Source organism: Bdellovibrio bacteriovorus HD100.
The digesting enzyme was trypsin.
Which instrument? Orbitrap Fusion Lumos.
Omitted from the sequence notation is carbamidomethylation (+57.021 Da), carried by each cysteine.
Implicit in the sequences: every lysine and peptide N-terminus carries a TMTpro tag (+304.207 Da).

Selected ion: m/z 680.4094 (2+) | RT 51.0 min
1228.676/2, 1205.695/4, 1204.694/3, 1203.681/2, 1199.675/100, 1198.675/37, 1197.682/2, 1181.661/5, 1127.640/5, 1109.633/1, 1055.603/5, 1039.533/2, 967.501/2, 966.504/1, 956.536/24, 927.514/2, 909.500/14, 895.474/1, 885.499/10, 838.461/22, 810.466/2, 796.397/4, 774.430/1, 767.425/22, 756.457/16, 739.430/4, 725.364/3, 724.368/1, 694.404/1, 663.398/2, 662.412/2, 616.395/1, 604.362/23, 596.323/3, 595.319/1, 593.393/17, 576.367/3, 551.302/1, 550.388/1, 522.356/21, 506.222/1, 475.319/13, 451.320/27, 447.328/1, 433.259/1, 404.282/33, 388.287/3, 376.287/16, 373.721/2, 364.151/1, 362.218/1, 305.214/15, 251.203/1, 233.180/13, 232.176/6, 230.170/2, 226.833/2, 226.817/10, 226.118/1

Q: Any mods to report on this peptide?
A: No, none to report.

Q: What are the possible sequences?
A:
#1 VAEYAAK - near certain

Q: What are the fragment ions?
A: 404.282 (b1+), 451.320 (y1+), 956.536 (y6+), 604.362 (b3+), 838.461 (b5+), 767.425 (b4+), 522.356 (y2+), 593.393 (y3+), 376.287 (a1+), 756.457 (y4+), 305.214 (whole tag), 909.500 (b6+), 475.319 (b2+), 885.499 (y5+), 739.430 (y4-NH3+), 576.367 (a3+), 810.466 (a5+), 447.328 (a2+), 364.151 (AEY internal)